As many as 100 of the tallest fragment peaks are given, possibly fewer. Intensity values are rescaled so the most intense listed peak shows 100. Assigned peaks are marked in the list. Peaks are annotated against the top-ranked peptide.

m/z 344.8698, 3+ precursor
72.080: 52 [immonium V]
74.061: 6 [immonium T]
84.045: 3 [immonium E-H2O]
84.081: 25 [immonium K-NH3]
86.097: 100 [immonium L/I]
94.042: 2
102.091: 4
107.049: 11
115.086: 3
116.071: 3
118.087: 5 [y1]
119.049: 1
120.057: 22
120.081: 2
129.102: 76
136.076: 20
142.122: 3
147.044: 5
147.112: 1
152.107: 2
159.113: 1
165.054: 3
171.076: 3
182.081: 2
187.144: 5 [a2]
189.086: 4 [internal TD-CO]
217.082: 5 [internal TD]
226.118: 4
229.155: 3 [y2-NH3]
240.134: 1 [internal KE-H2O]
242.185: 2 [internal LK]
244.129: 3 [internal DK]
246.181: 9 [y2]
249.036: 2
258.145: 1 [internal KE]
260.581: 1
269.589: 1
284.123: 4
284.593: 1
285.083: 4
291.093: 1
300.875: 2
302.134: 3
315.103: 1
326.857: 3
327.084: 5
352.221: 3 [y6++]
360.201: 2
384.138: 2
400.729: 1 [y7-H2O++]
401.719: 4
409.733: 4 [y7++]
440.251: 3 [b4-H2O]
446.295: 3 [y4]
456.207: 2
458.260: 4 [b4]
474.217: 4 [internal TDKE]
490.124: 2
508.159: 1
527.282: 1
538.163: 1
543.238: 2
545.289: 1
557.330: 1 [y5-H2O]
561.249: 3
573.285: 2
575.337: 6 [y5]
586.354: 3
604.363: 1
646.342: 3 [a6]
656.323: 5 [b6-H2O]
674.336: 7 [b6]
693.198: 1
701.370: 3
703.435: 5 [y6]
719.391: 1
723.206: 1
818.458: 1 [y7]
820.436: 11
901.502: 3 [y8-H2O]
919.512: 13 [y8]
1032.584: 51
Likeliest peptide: LTDKESLKV 0.99
Modified residues: none
Calculated monoisotopic mass: 1031.5863 Da
Mass error: +1.3 ppm
Share of listed intensity explained: 50%
Backbone bonds with an ion: 8 of 8
Protein: Nesprin-2 (SYNE2, Q8WXH0)
Residues: 2540-2548
Taxon: Homo sapiens

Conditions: Sample species: Homo sapiens. Sample conditions: extract: MHC class I immunoprecipitated peptides. No enzymatic digestion preceded the measurement of these peptides. The instrument was orbitrap.